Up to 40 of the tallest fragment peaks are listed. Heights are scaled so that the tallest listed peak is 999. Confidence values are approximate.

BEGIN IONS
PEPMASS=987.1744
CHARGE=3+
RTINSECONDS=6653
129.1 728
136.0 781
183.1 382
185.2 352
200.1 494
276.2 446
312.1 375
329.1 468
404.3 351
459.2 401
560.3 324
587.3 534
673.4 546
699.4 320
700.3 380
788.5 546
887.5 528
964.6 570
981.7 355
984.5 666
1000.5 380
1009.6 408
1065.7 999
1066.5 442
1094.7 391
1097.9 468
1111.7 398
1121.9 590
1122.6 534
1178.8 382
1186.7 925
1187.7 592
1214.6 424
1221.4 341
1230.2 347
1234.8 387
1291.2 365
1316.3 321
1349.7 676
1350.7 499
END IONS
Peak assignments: 276.2 y2 +EK; 404.3 y3 +K; 560.3 y5 +GV; 673.4 y6 +L; 788.5 y7 +D; 887.5 y8 +V; 1000.5 y9 +L; 1186.7 y11 +GE; 1065.7 y19++; 1121.9 y20++ +L; 1178.8 y21++ +I; 1316.3 y23++ +FQ; 200.1 b2 +QA; 329.1 b3 +E; 129.1 y1-H2O; 183.1 b2-NH3; 312.1 b3-NH3; 699.4 b6-H2O; 700.3 b6-NH3; 1349.7 b12 or y12; 136.0 imm. Y; 1187.7 y11 isotope
Possible sequences:
* QAEFQILYGEGINFYGELVDLGVKEK 0.99
Molecular formula: C137H207N31O42; Monoisotopic mass: 2958.5015 Da; Error: -0.0 ppm; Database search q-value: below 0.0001; Observed mass: 2958.501 Da; Residues the ladder does not order: Q1-A2, F4-Q5, Y8-Y15, G16-E17, G22-V23, E25-K26

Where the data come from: The enzyme used for digestion was trypsin. Mass spectrometer: Orbitrap Fusion. Fragmentation method: HCD. Fragment m/z values are accurate only to about 0.5.